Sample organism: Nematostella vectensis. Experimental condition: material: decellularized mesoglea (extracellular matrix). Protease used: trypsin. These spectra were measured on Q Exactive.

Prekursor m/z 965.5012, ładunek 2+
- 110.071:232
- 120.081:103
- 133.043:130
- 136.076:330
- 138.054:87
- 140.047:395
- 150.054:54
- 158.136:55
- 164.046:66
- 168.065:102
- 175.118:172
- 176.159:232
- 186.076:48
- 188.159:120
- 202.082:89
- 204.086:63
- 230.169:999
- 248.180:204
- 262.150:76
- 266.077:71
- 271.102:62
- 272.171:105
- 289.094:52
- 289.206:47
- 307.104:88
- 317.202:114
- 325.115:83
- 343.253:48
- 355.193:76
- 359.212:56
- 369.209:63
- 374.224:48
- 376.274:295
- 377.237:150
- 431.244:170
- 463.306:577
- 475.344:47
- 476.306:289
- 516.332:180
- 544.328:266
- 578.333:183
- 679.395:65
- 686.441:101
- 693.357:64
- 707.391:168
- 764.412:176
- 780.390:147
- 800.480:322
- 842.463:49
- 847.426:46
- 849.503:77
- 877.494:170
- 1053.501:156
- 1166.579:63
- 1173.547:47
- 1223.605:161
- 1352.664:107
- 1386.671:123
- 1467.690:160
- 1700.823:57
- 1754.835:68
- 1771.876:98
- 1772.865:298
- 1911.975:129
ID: [TMT6plex]-SGGIYGLSWSDDSK[TMT6plex] (prob. 0.99)
PTMs: a TMT 6/10/11-plex tag on the N-terminus and a TMT 6/10/11-plex tag on K14 | Share of listed intensity explained: 51% | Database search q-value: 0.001 | Species: Nematostella vectensis | Neutral mass: 1928.988 Da | Order taken from the database: S8-W9
Assigned peaks: 136.076 is immonium Y, 230.169 is whole tag, 289.206 is a1+, 317.202 is b1+, 374.224 is b2+, 376.274 is y1+, 431.244 is b3+, 463.306 is y2+, 516.332 is a4+, 544.328 is b4+, 578.333 is y3+, 679.395 is a5+, 693.357 is y4+, 707.391 is b5+, 764.412 is b6+, 780.390 is y5+, 849.503 is a7+, 877.494 is b7+, 1053.501 is y7+, 1166.579 is y8+, 1223.605 is y9+, 1352.664 is b11+, 1386.671 is y10+, 1467.690 is b12+